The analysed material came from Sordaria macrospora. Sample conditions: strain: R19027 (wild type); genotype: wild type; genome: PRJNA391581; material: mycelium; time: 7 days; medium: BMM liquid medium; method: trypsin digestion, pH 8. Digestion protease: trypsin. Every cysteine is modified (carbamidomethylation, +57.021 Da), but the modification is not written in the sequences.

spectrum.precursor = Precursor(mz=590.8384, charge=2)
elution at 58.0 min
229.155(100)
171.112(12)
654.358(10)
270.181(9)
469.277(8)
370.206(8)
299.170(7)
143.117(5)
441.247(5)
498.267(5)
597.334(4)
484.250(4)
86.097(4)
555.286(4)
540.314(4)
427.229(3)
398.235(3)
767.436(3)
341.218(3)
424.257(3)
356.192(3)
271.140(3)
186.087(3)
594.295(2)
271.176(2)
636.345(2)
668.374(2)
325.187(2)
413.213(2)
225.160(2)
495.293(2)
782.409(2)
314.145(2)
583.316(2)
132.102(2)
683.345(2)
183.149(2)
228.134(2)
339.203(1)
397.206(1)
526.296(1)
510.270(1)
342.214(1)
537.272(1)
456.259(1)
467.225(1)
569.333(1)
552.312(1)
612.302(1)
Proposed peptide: AVVAGAAGGIGQPL
Confidence: almost certain, 99%
Formula: C52H89N15O16
Calculated mass: 1179.6612 Da
Backbone bonds with an ion: 11 of 13
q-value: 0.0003
Protein's organism: Sordaria macrospora
Termini: one end was not made by the enzyme
Order not shown by the fragments: A1-V2, G11-Q12
Annotated peaks: 229.155 y2; 171.112 b2; 654.358 b9; 270.181 b3; 469.277 b6; 299.170 int. IGQ; 143.117 a2; 597.334 b8; 86.097 Imm-L/I; 540.314 b7; 398.235 b5; 767.436 b10; 341.218 b4; 356.192 int. GIGQ; 271.140 int. AGAA; 186.087 int. GQ; 636.345 b9-H2O; 132.102 y1; 228.134 int. VAG; 339.203 y3-H2O; 397.206 y4-NH3